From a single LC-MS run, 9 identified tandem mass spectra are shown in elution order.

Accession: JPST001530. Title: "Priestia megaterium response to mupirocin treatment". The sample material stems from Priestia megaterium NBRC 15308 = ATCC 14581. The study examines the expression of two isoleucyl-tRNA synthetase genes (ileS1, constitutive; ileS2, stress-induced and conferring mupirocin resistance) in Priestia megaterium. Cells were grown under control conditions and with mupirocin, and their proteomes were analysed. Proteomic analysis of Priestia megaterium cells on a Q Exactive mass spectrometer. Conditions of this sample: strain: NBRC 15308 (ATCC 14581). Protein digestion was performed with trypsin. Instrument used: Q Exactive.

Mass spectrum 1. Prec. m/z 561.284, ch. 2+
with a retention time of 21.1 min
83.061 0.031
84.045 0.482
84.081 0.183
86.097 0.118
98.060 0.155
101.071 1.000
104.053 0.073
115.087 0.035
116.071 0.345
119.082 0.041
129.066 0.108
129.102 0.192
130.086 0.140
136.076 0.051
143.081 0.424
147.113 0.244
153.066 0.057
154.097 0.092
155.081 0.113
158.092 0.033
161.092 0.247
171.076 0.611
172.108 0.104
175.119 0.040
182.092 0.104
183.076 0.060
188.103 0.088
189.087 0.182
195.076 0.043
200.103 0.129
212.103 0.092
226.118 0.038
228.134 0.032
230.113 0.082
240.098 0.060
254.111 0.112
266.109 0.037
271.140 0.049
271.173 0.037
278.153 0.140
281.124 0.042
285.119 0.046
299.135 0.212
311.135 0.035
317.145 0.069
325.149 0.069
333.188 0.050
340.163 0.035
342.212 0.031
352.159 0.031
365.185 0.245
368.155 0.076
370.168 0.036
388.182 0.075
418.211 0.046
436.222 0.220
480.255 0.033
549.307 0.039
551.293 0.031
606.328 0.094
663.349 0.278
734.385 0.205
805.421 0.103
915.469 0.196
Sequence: STQAAGGIASMK (secure)
Monoisotopic mass: 1120.5547 Da; Cleavages seen: 10 of 11
Identified fragments:
84.045: Imm-Q-17
84.081: Imm-K-17
86.097: Imm-L/I
101.071: Imm-Q
104.053: Imm-M
115.087: internal-AA-28
129.066: internal-AG
129.102: y1-18
130.086: y1-17
143.081: internal-AA
147.113: y1
161.092: a2
171.076: b2-18
172.108: internal-QA-28
189.087: b2
200.103: internal-QA
212.103: internal-TQ-18
228.134: internal-GGI
230.113: internal-TQ
271.140: internal-QAA
278.153: y2
299.135: b3-18
317.145: b3
365.185: y3
370.168: b4-18
388.182: b4
418.211: y4-18
436.222: y4
549.307: y5
606.328: y6
663.349: y7
734.385: y8
805.421: y9
915.469: y10-18

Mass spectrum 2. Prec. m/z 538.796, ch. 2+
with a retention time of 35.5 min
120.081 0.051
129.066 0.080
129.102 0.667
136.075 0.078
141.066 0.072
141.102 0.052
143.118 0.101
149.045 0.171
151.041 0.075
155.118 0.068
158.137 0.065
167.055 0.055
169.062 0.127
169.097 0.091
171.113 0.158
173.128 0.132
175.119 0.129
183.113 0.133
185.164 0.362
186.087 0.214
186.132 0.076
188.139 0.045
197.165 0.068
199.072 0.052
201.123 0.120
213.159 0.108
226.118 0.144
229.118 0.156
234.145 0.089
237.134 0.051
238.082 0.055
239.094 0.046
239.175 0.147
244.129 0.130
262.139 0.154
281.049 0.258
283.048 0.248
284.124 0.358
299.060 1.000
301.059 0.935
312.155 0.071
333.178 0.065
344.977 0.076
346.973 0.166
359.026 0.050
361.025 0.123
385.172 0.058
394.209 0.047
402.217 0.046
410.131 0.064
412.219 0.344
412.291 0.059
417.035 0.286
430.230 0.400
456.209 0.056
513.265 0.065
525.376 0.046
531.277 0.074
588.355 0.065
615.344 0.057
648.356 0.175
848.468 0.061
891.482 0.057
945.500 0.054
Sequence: IDTVATELSK (probable)
Monoisotopic mass: 1075.5761 Da; Cleavages seen: 3 of 9
Identified fragments:
129.102: y1-18
201.123: a2
229.118: b2
234.145: y2
312.155: b3-18
648.356: y6
848.468: y8
945.500: y9-18

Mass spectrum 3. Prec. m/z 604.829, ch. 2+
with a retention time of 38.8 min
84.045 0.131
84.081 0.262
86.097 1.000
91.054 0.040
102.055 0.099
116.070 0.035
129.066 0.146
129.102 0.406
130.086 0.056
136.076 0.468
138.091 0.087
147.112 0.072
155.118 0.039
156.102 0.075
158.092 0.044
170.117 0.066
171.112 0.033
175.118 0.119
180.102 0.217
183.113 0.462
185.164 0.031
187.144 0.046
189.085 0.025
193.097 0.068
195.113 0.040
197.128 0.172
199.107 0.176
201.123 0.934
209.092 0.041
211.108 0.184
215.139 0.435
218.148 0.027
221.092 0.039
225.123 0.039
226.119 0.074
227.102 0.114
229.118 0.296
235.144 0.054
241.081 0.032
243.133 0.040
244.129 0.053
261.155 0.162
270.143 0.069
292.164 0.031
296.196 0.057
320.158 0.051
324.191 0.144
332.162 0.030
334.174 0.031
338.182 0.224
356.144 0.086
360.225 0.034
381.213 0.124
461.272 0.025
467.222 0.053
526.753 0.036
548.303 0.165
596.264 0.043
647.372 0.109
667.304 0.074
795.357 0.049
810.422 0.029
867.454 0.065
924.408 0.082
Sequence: EVIGYVSTVNK (secure)
Monoisotopic mass: 1207.6449 Da; Cleavages seen: 8 of 10
Identified fragments:
84.045: Imm-E-18
84.081: Imm-K-17
86.097: Imm-L/I
102.055: a1
129.102: y1-18
130.086: y1-17
136.076: Imm-Y
147.112: y1
171.112: internal-IG
189.085: internal-ST
193.097: internal-GY-28
201.123: a2
211.108: b2-18
221.092: internal-GY
229.118: b2
244.129: y2-17
261.155: y2
320.158: internal-GYV
324.191: y6^2+
334.174: internal-IGY
360.225: y3
381.213: b4-18
461.272: y4
548.303: y5
647.372: y6
867.454: y8
Probable second peptide in the scan: EIPEEYKEQAEEYR [z=3] - y1 175.118, b2 243.133, y2 338.182, y3 467.222, y4 596.264, y5 667.304, y6 795.357, y7 924.408

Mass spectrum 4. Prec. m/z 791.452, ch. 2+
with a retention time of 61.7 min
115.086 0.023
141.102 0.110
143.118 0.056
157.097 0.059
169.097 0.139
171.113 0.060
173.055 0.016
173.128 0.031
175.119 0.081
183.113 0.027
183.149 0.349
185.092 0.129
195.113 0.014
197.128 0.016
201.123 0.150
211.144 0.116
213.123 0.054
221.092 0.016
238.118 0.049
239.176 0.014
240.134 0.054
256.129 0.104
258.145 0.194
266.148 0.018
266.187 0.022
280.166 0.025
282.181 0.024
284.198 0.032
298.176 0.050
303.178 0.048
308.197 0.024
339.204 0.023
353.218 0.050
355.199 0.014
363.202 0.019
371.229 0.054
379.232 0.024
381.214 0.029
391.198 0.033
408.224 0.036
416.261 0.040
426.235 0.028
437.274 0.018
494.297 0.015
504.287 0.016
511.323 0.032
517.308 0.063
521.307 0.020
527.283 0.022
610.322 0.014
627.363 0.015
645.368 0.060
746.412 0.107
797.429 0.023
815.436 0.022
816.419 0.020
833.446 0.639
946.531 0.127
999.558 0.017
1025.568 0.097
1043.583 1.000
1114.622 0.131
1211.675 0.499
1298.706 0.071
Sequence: LGISPAPISTQTLQR (secure)
Monoisotopic mass: 1580.8886 Da; Cleavages seen: 13 of 14
Identified fragments:
141.102: internal-PA-28
143.118: a2
157.097: internal-SP-28
169.097: internal-PA
171.113: b2
173.128: internal-IS-28
175.119: y1
183.113: internal-IS-18
183.149: internal-PI-28
185.092: internal-SP
201.123: internal-IS
211.144: internal-PI
238.118: internal-SPA-18
240.134: internal-GIS-18
256.129: internal-SPA
258.145: internal-GIS
266.148: internal-PAP
266.187: b3-18
280.166: internal-ISP-18
282.181: internal-API
284.198: b3
298.176: internal-ISP
303.178: y2
353.218: b4-18
355.199: internal-GISP
371.229: b4
379.232: internal-PAPI
408.224: y7-18^2+
416.261: y3
517.308: y4
521.307: b6-18
527.283: internal-PISTQ
627.363: y5-18
645.368: y5
746.412: y6
815.436: y7-18
816.419: y7-17
833.446: y7
946.531: y8
1025.568: y9-18
1043.583: y9
1114.622: y10
1211.675: y11
1298.706: y12

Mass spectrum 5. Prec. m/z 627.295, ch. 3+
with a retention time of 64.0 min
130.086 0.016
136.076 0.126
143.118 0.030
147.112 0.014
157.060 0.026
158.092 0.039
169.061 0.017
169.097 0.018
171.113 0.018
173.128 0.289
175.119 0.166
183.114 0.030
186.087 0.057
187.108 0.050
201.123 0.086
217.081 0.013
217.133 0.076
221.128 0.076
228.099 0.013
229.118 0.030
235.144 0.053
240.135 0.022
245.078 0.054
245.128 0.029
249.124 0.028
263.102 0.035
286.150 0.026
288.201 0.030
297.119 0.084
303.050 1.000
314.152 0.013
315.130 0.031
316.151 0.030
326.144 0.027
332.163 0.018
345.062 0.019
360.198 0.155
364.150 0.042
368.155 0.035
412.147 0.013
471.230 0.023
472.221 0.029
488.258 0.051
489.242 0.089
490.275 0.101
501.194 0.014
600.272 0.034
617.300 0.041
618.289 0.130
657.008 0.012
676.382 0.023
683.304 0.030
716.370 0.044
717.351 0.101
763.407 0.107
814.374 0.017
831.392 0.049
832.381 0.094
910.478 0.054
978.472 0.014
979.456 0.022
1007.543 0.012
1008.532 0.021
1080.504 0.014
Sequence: SLDEGQAVTFDVEEGQR (secure)
Monoisotopic mass: 1878.8595 Da; Cleavages seen: 10 of 16
Identified fragments:
158.092: y1-17
173.128: a2
175.119: y1
183.114: b2-18
201.123: b2
245.128: y4^2+
286.150: y2-17
297.119: internal-EGQ-18
315.130: internal-EGQ
316.151: b3
360.198: y3
364.150: internal-TFD
471.230: y4-18
472.221: y4-17
489.242: y4
600.272: y5-18
617.300: y11-17^2+
618.289: y5
683.304: b7-18
717.351: y6
814.374: y7-18
832.381: y7
979.456: y8
1080.504: y9

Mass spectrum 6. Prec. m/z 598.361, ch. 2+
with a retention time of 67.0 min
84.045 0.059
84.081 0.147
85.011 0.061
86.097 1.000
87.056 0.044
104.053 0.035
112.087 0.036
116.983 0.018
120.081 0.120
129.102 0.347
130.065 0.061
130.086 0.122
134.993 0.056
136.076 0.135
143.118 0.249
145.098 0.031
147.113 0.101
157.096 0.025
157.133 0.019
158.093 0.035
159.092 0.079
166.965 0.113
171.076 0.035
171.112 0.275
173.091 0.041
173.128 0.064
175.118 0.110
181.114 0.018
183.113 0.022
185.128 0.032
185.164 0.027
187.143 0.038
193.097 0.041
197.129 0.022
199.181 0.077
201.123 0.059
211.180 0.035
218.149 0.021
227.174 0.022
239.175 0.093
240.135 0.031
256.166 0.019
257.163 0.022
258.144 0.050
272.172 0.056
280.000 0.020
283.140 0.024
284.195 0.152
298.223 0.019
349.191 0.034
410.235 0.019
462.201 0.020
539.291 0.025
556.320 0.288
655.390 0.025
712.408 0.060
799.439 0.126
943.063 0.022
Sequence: GILLSGVPGVQR (secure)
Monoisotopic mass: 1194.7085 Da; Cleavages seen: 7 of 11
Identified fragments:
84.045: Imm-Q-17
86.097: Imm-L/I
112.087: Imm-R-17
129.102: internal-GV-28
143.118: a2
157.096: internal-GV
158.093: y1-17
171.112: b2
173.128: internal-LS-28
175.118: y1
183.113: internal-LS-18
197.129: internal-VP
199.181: internal-IL-28
201.123: internal-LS
227.174: internal-IL
240.135: internal-LSG-18
258.144: internal-LSG
284.195: b3
539.291: y5-17
556.320: y5
655.390: y6
712.408: y7
799.439: y8

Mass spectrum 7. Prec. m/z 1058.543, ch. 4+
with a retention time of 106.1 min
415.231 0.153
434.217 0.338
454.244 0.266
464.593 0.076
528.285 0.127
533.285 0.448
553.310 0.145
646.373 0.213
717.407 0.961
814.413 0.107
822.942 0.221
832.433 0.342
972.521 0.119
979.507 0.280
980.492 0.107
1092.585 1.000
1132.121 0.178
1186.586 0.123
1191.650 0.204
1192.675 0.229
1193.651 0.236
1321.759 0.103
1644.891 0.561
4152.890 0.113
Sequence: VALFNQNGENVGEIELQDAVFGIEPNNKVLFDAIVMQR (probable)
Monoisotopic mass: 4230.1419 Da; Cleavages seen: 11 of 37
Identified fragments:
434.217: y3
454.244: internal-PNNK
528.285: b5-17
533.285: y4
553.310: internal-PNNKV
646.373: y5
717.407: y6
814.413: y7-18
822.942: y14^2+
832.433: y7
972.521: y17^2+
979.507: y8
1092.585: y9
1186.586: b11
1191.650: y10
1644.891: y14

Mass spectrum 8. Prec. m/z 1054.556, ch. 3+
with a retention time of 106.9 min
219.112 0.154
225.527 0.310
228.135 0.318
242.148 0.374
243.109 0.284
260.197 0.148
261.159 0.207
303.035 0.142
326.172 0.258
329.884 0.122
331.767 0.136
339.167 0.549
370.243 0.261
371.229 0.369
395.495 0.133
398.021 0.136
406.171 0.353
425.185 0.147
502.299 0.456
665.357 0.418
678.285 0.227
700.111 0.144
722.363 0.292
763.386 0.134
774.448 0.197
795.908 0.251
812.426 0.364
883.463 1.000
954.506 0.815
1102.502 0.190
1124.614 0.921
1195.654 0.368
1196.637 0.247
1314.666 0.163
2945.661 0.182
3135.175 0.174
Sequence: EVQPDIVLVHGDTTTTFIAGLAAFYNQIK (probable)
Monoisotopic mass: 3160.6445 Da; Cleavages seen: 8 of 28
Identified fragments:
219.112: internal-AF
228.135: internal-VQ
243.109: internal-NQ
260.197: y2
261.159: internal-FI
326.172: internal-PDI
339.167: b3-18
370.243: y3-18
371.229: y3-17
406.171: internal-YNQ
425.185: internal-FYN
502.299: y4
665.357: y5
812.426: y6
883.463: y7
954.506: y8
1124.614: y10
1195.654: y11

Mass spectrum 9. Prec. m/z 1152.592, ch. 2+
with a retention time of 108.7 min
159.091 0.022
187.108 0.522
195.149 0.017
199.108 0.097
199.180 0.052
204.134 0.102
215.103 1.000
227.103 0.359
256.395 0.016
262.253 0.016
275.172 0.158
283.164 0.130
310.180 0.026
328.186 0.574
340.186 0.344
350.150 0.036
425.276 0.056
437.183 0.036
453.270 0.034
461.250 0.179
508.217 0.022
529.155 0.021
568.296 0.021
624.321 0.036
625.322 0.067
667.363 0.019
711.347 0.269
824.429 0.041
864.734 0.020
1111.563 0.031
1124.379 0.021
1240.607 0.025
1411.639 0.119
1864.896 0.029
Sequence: DVLIPELLGDETNAISYWAGK (secure)
Monoisotopic mass: 2303.1685 Da; Cleavages seen: 9 of 20
Identified fragments:
159.091: Imm-W
187.108: a2
199.108: internal-PE-28
204.134: y2
215.103: b2
227.103: internal-PE
275.172: y3
310.180: b3-18
328.186: b3
340.186: internal-IPE
350.150: internal-YW
437.183: internal-SYW
453.270: internal-LIPE
461.250: y4
508.217: internal-SYWA
625.322: internal-PELLGD
667.363: b6
711.347: y6
824.429: y7
1411.639: y13